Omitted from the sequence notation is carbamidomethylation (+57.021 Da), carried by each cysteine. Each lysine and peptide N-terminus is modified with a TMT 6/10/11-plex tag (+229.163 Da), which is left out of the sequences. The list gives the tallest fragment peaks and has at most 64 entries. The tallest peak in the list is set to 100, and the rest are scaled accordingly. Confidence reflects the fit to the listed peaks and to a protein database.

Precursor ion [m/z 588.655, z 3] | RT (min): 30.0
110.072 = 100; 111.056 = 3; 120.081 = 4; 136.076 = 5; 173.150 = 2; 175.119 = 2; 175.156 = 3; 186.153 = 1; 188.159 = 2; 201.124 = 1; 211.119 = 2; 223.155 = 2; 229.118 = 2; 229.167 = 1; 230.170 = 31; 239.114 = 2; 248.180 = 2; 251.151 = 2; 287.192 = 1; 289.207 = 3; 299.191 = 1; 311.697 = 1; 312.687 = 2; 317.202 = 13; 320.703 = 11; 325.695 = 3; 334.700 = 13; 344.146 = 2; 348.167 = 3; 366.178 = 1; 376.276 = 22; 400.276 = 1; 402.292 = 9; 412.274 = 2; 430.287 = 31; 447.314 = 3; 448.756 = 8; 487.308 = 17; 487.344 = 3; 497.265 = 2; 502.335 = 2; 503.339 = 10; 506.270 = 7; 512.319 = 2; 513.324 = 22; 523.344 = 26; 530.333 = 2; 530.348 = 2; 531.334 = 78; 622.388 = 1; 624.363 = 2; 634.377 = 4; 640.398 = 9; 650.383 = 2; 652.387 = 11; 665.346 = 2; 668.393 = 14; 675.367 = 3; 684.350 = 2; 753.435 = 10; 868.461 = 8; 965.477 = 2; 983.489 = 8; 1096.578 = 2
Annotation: y1 +K = 376.276, y2 +F = 523.344, y3 +E = 652.387, y4 +T = 753.435, y5 +D = 868.461, y6 +D = 983.489, y7 +L = 1096.578, b1 +S = 317.202, b2 +L = 430.287, b3 +T = 531.334, b4 +H = 668.393, b4^2+ = 334.700, b6^2+ +LD = 448.756, b7^2+ +D = 506.270, y3-H2O = 634.377, y6-H2O = 965.477, b2-H2O = 412.274, b3-H2O = 513.324, b4-H2O = 650.383, b4-H2O^2+ = 325.695, b7-H2O^2+ = 497.265, a1 = 289.207, a2 = 402.292, a3 = 503.339, a4 = 640.398, LD-CO internal = 201.124, TH-CO internal = 211.119, HL-CO internal = 223.155, LD internal = 229.118, TH internal = 239.114, HL internal = 251.151, LDD internal = 344.146, HLD internal = 366.178, immonium H = 110.072, immonium F = 120.081, tag ion = 230.170
Best hit: SLTHLDDTEFK
How sure: very strong, 99%
Mods: only the fixed ones; Elemental formula: C73[13C]8H128N16[15N]2O25; Calculated monoisotopic mass: 1762.9507 Da; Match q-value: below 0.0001; Source protein: Apolipoprotein A-Ib (apoa1b, A0A0R4IKF0); Species: Danio rerio

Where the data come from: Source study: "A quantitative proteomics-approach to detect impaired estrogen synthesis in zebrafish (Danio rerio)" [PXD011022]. The material is from Danio rerio. Experimental condition: material: testis; time: 21 days exposure. Enzymatic digestion was performed using trypsin. Acquired on Q Exactive.